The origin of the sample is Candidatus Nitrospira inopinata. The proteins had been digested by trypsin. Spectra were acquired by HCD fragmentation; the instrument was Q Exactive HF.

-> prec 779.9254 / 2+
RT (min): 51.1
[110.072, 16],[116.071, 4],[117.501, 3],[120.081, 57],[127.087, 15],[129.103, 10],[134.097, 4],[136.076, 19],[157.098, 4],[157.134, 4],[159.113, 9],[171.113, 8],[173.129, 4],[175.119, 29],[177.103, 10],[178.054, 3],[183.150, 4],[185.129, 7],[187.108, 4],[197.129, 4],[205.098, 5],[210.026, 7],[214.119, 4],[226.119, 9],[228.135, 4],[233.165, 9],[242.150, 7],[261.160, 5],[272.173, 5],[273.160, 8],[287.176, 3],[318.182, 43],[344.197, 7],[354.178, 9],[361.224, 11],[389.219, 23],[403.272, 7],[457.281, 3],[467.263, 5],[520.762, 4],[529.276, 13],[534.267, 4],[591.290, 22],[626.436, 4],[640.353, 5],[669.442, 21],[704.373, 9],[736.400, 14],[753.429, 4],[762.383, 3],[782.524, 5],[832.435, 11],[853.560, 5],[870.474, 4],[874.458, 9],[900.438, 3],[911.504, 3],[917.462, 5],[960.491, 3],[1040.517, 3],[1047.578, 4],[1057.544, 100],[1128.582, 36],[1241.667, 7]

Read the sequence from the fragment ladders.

At charge 2+, a precursor m/z of 779.9254 gives a neutral mass of 1557.836 Da.

y ions in order from the C-terminus, measured from water plus a proton (19.018):
y1 175.119: +156.101 = R
y? 534.267: +359.148 = a stretch of undetermined residues
y? 591.290: +57.023 = G
y? 704.373: +113.083 = L/I
y? 832.435: +128.062 = Q
y? 960.491: +128.056 = Q
y? 1057.544: +97.053 = P
y? 1128.582: +71.038 = A
y? 1241.667: +113.085 = L/I
From: last y ion; to: whole peptide (MH+); difference: 317.18 = a stretch of undetermined residues

b-ion series, N-terminus onward, starting at 1.007 (a proton):
b2 171.113: +170.106 = maybe A + V, or G + L/I; order not shown
b3 318.182: +147.069 = F

These singly charged ions give only part of the sequence: [gap 170.106]FLAPQQLG[gap 359.148]R. I and L are not distinguished.

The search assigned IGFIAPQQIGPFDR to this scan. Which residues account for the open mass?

IG weighs 170.106, for the gap of 170.106.
PFD weighs 359.148, for the gap of 359.148.
The peptide's calculated mass is 1557.830 Da.

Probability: 99%
Assigned peaks:
immonium F 120.08
int. IA-CO 157.13
b2 171.11
y1 175.12
int. GF-CO 177.10
int. IA 185.13
int. GF 205.10
int. PQ 226.12
int. FI-CO 233.17
int. QI 242.15
int. FI 261.16
b3 318.18
int. PQQ 354.18
int. GFIA 389.22
int. PQQI 467.26
y9-NH3++ 520.76
y9++ 529.28
y4 534.27
y5 591.29
y6 704.37
y7 832.44
y8 960.49
y9-NH3 1040.52
y9 1057.54
y10 1128.58
y11 1241.67